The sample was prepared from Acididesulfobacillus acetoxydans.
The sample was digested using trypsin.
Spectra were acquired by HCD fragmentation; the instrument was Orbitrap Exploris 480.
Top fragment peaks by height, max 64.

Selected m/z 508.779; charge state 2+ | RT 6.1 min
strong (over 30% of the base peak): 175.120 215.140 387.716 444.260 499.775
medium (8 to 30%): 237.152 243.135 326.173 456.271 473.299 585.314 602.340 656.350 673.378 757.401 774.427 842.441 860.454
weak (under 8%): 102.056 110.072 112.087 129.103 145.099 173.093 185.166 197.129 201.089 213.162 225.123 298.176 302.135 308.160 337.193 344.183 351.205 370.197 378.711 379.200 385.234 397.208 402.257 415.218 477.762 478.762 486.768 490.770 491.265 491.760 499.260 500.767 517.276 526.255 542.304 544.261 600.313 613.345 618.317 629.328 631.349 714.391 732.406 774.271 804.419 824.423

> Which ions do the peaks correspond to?
precursor-H2O^2 = 499.78; a2 = 215.14; y7^2 = 387.72; y1 = 175.12; y8^2 = 444.26; y7-NH3 = 757.40; y7 = 774.43; b8 = 842.44; y5-NH3 = 585.31; b3-H2O = 326.17; y6-NH3 = 656.35; b2 = 243.14; y4 = 473.30; y4-NH3 = 456.27; y6 = 673.38; y4^2 = 237.15; y5 = 602.34; imm(R-NH3) = 112.09; y7-NH3^2 = 379.20; b2-H2O = 225.12; b4-H2O = 397.21; y6^2 = 337.19; y3-NH3 = 385.23; internal TA = 173.09; b3 = 344.18; internal TAE = 302.14; a1 = 102.06; y3 = 402.26; b8-H2O = 824.42; b5 = 544.26; internal TA-CO = 145.10; internal AE = 201.09; y7-H2O^2 = 378.71; b4 = 415.22; b5-H2O = 526.26

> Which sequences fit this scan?
1. ELTAEAARR [99%]

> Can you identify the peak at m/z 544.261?
The peak at m/z 544.261 is b5: the first 5 residues (ELTAE), charge 1+.